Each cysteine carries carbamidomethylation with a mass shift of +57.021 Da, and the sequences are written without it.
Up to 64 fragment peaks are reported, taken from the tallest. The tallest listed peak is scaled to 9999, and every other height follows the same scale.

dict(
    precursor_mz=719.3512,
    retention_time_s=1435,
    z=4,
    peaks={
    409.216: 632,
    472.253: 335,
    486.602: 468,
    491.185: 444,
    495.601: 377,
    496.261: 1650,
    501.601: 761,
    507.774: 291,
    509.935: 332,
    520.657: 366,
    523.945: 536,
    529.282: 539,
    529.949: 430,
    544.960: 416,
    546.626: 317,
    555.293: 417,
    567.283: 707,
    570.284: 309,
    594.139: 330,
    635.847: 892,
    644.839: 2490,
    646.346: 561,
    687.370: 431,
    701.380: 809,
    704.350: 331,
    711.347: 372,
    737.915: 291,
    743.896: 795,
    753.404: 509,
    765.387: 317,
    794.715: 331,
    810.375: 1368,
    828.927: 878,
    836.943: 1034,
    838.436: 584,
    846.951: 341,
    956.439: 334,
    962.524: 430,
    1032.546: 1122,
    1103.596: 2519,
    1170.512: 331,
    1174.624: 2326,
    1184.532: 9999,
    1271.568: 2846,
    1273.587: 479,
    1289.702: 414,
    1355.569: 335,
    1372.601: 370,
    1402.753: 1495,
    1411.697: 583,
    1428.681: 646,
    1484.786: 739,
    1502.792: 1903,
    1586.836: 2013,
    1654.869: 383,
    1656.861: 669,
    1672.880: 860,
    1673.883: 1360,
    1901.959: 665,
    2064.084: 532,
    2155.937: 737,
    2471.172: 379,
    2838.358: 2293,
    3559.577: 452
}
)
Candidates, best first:
1. EHTRPIVGAAAANLTTSPNYDQASAYR: 99%
PTMs: none
Formula: C123H192N38O42
Precursor error: -10.4 ppm
Share of listed intensity explained: 64%
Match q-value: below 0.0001
Protein: Translation initiation factor 5A-like N-terminal domain-containing protein (PDIGIT_LOCUS13997, A0A9W4UTE0)
Protein positions: 201-227
Protein's organism: Periconia digitata
Peak labels:
1184.532 y10
1271.568 y11
1103.596 b11
644.839 b13(2+)
1174.624 b12
1586.836 b16-17
1502.792 b15
496.261 y4
810.375 y7
1673.883 b17-17
1032.546 b10
836.943 b17-18(2+)
635.847 b13-18(2+)
1672.880 b17-18
701.380 b14(2+)
501.601 b15(3+)
1484.786 b15-18
567.283 y5
1901.959 b19
409.216 y3
1372.601 y12
472.253 b9-18(2+)
1355.569 y12-17
507.774 b10-18(2+)

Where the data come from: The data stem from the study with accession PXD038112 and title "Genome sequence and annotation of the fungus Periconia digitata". Origin (species): Periconia digitata. Mycelium ground in liquid nitrogen, sequential Tris/NaCl/urea/guanidine extraction, reduction, alkylation, trypsin digestion, C18 cleanup; nanoUHPLC timsTOF Pro PASEF DDA, Aurora C18 column, 57 min gradient. Conditions of this sample: strain: Y3 (CNCM I-4278); material: mycelium. Proteolysis was carried out with trypsin. Recorded on timsTOF Pro.